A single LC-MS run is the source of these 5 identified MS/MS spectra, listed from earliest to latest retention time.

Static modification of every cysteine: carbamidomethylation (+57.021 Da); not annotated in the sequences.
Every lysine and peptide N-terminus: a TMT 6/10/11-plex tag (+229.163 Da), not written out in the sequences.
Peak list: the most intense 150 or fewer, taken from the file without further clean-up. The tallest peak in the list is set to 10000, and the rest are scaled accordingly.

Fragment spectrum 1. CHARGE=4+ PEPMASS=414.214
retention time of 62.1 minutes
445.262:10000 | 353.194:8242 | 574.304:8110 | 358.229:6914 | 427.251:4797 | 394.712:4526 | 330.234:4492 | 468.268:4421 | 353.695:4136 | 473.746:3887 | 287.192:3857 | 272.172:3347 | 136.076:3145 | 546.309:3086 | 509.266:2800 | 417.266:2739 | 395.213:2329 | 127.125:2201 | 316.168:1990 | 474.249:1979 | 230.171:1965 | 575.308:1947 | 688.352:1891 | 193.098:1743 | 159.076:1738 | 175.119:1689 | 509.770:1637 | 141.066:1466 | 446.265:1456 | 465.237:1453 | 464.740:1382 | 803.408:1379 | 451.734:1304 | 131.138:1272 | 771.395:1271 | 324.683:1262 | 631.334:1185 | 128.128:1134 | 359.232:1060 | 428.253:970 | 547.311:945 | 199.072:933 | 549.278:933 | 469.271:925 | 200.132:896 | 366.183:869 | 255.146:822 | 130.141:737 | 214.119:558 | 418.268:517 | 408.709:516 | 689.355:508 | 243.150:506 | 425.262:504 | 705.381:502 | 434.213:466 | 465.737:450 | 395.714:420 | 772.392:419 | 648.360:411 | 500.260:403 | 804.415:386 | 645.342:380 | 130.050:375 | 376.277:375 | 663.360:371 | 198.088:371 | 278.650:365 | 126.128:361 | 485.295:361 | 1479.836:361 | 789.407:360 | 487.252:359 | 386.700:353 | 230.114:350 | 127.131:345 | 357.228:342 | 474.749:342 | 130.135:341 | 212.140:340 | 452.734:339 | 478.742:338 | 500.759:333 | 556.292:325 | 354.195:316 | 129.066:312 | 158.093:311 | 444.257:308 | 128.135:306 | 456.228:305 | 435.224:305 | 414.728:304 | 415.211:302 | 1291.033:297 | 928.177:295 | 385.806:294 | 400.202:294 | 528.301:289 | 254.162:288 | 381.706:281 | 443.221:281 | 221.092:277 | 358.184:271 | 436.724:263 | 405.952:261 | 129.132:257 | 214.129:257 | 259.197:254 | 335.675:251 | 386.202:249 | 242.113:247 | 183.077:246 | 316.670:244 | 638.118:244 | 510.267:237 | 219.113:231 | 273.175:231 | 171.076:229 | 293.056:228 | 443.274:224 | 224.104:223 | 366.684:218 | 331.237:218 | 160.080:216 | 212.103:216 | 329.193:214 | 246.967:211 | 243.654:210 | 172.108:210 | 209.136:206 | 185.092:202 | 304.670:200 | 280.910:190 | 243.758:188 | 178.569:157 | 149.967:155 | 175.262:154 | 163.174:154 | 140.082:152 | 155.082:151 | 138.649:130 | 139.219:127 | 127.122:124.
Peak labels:
175.119  y1
272.172  y2
485.295  y4
243.150  y4++
648.360  y5
324.683  y5++
705.381  y6
353.194  y6++
287.192  b1
358.229  b2
445.262  b3
158.093  y1-NH3
254.162  y2-H2O
255.146  y2-NH3
468.268  y4-NH3
631.334  y5-NH3
316.168  y5-NH3++
688.352  y6-NH3
789.407  y7-NH3
394.712  y7-H2O++
427.251  b3-H2O
556.292  b4-NH3
259.197  a1
330.234  a2
417.266  a3
129.066  AG internal
141.066  AS-H2O internal
159.076  AS internal
193.098  GY-CO internal
214.129  GR internal
221.092  GY internal
434.213  GYGR internal
474.249  YGRP internal
136.076  imm Y
230.171  cleaved tag
126.128  reporter ion
127.122  reporter ion
127.125  reporter ion
127.131  reporter ion
128.128  reporter ion
128.135  reporter ion
129.132  reporter ion
130.135  reporter ion
130.141  reporter ion
131.138  reporter ion
160.080  AS internal isotope
243.654  y4++ isotope
273.175  y2 isotope
316.670  y5-NH3++ isotope
331.237  a2 isotope
353.695  y6++ isotope
354.195  y6++ 2nd isotope
359.232  b2 isotope
395.213  y7-H2O++ isotope
395.714  y7-H2O++ 2nd isotope
418.268  a3 isotope
428.253  b3-H2O isotope
446.265  b3 isotope
469.271  y4-NH3 isotope
689.355  y6-NH3 isotope
First choice: GASQAGM[Oxidation]TGYGRPR 0.99

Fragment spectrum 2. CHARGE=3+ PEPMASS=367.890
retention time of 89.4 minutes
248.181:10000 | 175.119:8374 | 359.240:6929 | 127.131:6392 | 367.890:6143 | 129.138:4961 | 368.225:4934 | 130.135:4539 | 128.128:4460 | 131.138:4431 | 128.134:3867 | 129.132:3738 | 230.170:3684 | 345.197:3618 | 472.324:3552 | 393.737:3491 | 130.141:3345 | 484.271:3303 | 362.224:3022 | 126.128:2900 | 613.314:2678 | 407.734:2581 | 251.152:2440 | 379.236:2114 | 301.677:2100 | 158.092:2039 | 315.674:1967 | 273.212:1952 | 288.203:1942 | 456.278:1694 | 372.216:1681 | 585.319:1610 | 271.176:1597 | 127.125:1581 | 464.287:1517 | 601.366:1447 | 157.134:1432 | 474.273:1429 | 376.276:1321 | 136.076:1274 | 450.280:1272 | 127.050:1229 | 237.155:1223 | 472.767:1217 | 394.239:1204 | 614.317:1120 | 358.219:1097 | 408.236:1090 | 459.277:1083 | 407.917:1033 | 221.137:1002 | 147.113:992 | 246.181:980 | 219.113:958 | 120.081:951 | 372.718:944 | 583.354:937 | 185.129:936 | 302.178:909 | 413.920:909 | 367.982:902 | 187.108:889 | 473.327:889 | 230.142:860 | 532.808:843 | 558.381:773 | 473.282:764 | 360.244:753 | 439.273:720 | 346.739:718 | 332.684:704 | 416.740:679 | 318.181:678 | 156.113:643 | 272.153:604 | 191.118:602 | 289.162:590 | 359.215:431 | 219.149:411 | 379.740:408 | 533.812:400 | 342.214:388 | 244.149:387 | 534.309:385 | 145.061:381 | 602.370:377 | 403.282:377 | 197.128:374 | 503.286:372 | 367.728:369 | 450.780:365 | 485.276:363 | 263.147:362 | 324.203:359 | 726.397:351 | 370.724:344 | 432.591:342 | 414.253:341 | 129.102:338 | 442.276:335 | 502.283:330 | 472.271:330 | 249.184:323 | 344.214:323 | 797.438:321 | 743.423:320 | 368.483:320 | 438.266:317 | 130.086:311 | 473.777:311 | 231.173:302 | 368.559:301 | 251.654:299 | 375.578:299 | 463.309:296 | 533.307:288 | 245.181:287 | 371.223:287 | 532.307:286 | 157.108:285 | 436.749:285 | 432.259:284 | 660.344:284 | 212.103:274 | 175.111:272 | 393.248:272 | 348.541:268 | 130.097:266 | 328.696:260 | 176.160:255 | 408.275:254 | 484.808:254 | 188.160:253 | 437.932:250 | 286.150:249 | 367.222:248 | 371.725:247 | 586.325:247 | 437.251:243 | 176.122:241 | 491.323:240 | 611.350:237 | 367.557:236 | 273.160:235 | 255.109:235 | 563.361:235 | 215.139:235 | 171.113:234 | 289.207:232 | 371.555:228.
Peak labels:
175.119  y1
288.203  y2
359.240  y3
472.324  y4
601.366  y5
379.236  y6++
345.197  b1
251.152  b2++
315.674  b3++
743.423  b4
372.216  b4++
407.734  b5++
157.108  y1-H2O
158.092  y1-NH3
271.176  y2-NH3
342.214  y3-NH3
583.354  y5-H2O
370.724  y6-NH3++
484.271  b2-NH3
613.314  b3-NH3
726.397  b4-NH3
797.438  b5-NH3
367.890  parent+++
157.134  LA-CO internal
185.129  LA internal
286.150  RE internal
230.170  cleaved tag
126.128  reporter ion
127.125  reporter ion
127.131  reporter ion
128.128  reporter ion
128.134  reporter ion
129.132  reporter ion
129.138  reporter ion
130.135  reporter ion
130.141  reporter ion
131.138  reporter ion
176.122  y1 isotope
231.173  cleaved tag isotope
251.654  b2++ isotope
289.207  y2 isotope
360.244  y3 isotope
368.225  parent+++ isotope
368.559  parent+++ 2nd isotope
371.223  y6-NH3++ isotope
371.725  y6-NH3++ 2nd isotope
372.718  b4++ isotope
379.740  y6++ isotope
408.236  b5++ isotope
473.327  y4 isotope
485.276  b2-NH3 isotope
602.370  y5 isotope
614.317  b3-NH3 isotope
First choice: DRELALR 0.99

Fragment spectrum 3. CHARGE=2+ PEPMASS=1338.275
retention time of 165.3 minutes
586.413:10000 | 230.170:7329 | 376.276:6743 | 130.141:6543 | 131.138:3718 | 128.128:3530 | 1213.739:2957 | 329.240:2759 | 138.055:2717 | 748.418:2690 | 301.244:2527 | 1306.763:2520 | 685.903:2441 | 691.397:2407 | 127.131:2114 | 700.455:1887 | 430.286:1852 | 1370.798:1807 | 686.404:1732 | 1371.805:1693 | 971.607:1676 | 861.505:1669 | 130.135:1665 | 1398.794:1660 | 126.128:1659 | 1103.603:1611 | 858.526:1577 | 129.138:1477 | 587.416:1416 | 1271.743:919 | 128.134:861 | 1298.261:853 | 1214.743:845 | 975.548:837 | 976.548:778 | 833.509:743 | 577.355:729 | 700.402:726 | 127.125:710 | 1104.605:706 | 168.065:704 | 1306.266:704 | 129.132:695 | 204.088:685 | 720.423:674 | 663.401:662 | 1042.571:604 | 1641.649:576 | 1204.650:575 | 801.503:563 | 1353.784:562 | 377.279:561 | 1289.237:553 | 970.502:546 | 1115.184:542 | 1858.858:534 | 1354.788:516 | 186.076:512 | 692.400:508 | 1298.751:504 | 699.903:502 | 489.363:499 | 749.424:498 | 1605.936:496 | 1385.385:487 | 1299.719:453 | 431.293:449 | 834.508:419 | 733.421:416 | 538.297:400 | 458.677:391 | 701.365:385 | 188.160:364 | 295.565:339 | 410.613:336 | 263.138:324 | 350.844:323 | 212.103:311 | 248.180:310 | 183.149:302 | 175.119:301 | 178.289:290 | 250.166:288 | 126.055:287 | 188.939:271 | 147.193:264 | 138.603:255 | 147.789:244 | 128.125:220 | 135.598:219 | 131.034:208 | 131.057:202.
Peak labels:
376.276  y1
489.363  y2
586.413  y3
700.455  y4
801.503  y5
858.526  y6
971.607  y7
1213.739  y9
329.240  b1
430.286  b2
577.355  b3
691.397  b4
748.418  b5
861.505  b6
975.548  b7
1103.603  b8
1299.719  b10-CH4SO
1398.794  b11-CH4SO
301.244  a1
663.401  a4
720.423  a5
833.509  a6
1306.266  parent-CH4SO++
212.103  NP internal
230.170  cleaved tag
126.128  reporter ion
127.125  reporter ion
127.131  reporter ion
128.125  reporter ion
128.128  reporter ion
128.134  reporter ion
129.132  reporter ion
129.138  reporter ion
130.135  reporter ion
130.141  reporter ion
131.138  reporter ion
377.279  y1 isotope
431.293  b2 isotope
587.416  y3 isotope
692.400  b4 isotope
749.424  b5 isotope
834.508  a6 isotope
976.548  b7 isotope
1104.605  b8 isotope
1214.743  y9 isotope
First choice: VTFNGLNQM[Oxidation]IVIELGTNPLK 0.90

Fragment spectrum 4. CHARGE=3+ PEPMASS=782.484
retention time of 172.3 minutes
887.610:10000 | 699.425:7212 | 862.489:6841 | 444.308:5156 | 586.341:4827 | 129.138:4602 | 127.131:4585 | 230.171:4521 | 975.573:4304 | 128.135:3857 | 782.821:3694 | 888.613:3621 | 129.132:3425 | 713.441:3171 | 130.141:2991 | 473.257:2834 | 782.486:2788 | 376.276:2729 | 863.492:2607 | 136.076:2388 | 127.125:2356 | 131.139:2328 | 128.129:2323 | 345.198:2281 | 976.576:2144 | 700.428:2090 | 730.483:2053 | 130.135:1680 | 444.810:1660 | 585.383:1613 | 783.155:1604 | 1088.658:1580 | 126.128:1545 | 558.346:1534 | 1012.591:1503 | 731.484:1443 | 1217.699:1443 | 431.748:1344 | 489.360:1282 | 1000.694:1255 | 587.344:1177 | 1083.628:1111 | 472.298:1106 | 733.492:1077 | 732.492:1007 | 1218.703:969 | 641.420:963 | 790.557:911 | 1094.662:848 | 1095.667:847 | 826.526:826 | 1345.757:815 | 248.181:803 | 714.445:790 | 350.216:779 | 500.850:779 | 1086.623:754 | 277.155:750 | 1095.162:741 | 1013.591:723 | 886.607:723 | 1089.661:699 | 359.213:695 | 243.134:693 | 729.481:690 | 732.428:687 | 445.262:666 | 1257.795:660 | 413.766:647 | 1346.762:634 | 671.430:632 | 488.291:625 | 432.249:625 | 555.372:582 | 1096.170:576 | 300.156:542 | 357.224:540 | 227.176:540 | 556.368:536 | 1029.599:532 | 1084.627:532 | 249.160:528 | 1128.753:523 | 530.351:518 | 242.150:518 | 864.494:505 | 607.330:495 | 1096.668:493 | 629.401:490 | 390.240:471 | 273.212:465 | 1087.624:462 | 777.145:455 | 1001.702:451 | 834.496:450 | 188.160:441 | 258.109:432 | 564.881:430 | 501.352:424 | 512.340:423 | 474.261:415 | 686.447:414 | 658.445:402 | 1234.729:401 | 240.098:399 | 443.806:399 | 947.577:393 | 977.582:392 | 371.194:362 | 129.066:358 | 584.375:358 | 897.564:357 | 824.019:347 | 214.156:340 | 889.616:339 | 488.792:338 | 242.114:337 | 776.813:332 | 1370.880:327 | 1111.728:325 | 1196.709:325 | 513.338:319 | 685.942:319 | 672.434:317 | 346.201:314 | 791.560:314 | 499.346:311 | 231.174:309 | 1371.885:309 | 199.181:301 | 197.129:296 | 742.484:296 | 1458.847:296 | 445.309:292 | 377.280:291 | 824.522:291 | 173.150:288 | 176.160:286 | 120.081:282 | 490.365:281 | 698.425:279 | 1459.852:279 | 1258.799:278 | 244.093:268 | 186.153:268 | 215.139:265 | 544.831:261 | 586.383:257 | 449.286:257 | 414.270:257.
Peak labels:
376.276  y1
790.557  y3
887.610  y4
444.308  y4++
1000.694  y5
500.850  y5++
1128.753  y6
564.881  y6++
1257.795  y7
629.401  y7++
1370.880  y8
685.942  y8++
742.484  y9++
824.019  y10++
345.198  b1
473.257  b2
586.341  b3
699.425  b4
862.489  b5
975.573  b6
1088.658  b7
1217.699  b8
1345.757  b9
1458.847  b10
1111.728  y6-NH3
445.262  a2
558.346  a3
671.430  a4
834.496  a5
947.577  a6
782.486  parent+++
199.181  LI-CO internal
214.156  QL-CO internal
215.139  LE-CO internal
227.176  LI internal
240.098  EQ-H2O internal
242.150  QL internal
243.134  LE internal
249.160  IY-CO internal
258.109  EQ internal
277.155  IY internal
371.194  LEQ internal
390.240  LIY internal
512.340  PGK internal
136.076  imm Y
230.171  cleaved tag
126.128  reporter ion
127.125  reporter ion
127.131  reporter ion
128.129  reporter ion
128.135  reporter ion
129.132  reporter ion
129.138  reporter ion
130.135  reporter ion
130.141  reporter ion
131.139  reporter ion
231.174  cleaved tag isotope
346.201  b1 isotope
377.280  y1 isotope
444.810  y4++ isotope
445.309  y4++ 2nd isotope
474.261  b2 isotope
501.352  y5++ isotope
587.344  b3 isotope
672.434  a4 isotope
686.447  y8++ isotope
700.428  b4 isotope
782.821  parent+++ isotope
783.155  parent+++ 2nd isotope
791.560  y3 isotope
824.522  y10++ isotope
863.492  b5 isotope
864.494  b5 2nd isotope
888.613  y4 isotope
889.616  y4 2nd isotope
976.576  b6 isotope
977.582  b6 2nd isotope
1001.702  y5 isotope
1089.661  b7 isotope
1218.703  b8 isotope
1258.799  y7 isotope
1346.762  b9 isotope
1371.885  y8 isotope
1459.852  b10 isotope
First choice: DQLIYLLEQLPGKK 0.99

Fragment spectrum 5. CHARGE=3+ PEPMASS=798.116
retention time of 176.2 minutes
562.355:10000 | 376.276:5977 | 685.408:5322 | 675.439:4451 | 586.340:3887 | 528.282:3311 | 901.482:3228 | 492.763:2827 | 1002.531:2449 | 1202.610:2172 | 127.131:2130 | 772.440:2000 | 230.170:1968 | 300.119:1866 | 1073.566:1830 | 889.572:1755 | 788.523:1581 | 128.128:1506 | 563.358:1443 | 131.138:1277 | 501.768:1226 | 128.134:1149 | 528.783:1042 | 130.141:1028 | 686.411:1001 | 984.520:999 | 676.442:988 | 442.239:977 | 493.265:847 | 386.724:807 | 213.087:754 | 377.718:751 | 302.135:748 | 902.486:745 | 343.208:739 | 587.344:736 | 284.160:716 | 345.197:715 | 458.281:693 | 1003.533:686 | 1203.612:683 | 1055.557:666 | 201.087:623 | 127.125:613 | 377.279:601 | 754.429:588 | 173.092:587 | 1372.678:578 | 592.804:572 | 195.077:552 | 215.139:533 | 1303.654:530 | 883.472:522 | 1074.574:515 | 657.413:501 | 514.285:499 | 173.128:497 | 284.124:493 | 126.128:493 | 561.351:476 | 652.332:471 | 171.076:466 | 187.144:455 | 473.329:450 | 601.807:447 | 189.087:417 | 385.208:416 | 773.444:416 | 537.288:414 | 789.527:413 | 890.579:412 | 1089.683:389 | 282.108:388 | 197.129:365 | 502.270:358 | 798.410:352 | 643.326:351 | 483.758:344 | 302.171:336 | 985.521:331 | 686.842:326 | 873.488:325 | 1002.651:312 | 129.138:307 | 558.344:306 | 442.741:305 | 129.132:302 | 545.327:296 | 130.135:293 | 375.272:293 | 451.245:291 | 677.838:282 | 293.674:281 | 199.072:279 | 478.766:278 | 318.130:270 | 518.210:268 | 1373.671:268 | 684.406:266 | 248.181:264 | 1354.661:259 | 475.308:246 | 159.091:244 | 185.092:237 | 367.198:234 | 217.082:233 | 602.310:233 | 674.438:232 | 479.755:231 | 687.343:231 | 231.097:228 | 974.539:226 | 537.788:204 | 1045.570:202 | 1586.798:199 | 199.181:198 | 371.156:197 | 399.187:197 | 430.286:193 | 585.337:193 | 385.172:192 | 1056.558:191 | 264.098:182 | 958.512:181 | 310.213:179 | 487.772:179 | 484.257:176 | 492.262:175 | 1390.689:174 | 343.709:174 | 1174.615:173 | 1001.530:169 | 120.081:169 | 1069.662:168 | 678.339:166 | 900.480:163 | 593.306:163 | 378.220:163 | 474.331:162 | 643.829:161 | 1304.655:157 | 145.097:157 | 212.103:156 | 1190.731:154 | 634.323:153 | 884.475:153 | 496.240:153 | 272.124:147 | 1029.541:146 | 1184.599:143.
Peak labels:
376.276  y1
562.355  y2
675.439  y3
788.523  y4
889.572  y5
1002.651  y6
1089.683  y7
1190.731  y8
345.197  b1
458.281  b2
586.340  b3
685.408  b4
772.440  b5
901.482  b6
1002.531  b7
1073.566  b8
1202.610  b9
1303.654  b10
1390.689  b11
545.327  y2-NH3
754.429  b5-H2O
883.472  b6-H2O
984.520  b7-H2O
1055.557  b8-H2O
1184.599  b9-H2O
1372.678  b11-H2O
1586.798  b13-H2O
430.286  a2
558.344  a3
657.413  a4
873.488  a6
974.539  a7
1045.570  a8
1174.615  a9
145.097  TA-CO internal
171.076  TS-H2O internal
173.092  TA internal
187.144  LT-CO internal
189.087  TS internal
197.129  LT-H2O internal
199.072  SE-H2O internal
201.087  AE internal
213.087  ET-H2O internal
215.139  LT internal
217.082  SE internal
231.097  ET internal
284.124  ETA-H2O internal
284.160  TSL-H2O internal
300.119  SET-H2O internal
302.135  ETA internal
302.171  TSL internal
318.130  SET internal
159.091  imm W
230.170  cleaved tag
126.128  reporter ion
127.125  reporter ion
127.131  reporter ion
128.128  reporter ion
128.134  reporter ion
129.132  reporter ion
129.138  reporter ion
130.135  reporter ion
130.141  reporter ion
131.138  reporter ion
377.279  y1 isotope
563.358  y2 isotope
587.344  b3 isotope
676.442  y3 isotope
686.411  b4 isotope
773.444  b5 isotope
789.527  y4 isotope
884.475  b6-H2O isotope
890.579  y5 isotope
902.486  b6 isotope
985.521  b7-H2O isotope
1003.533  b7 isotope
1056.558  b8-H2O isotope
1074.574  b8 isotope
1203.612  b9 isotope
1304.655  b10 isotope
1373.671  b11-H2O isotope
First choice: DLQVSETAETSLTLLWK 0.99

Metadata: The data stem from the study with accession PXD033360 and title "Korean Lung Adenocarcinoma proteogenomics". Species sampled: Homo sapiens. Experimental condition: material: lung tissue; clinical group: never-smoker lung adenocarcinoma without EGFR or ALK alteration; extract: tryptic peptides, high-pH reversed-phase fraction, global proteome; fraction: 24. The proteins were cleaved with trypsin. MS/MS on Q Exactive, fragmentation by HCD.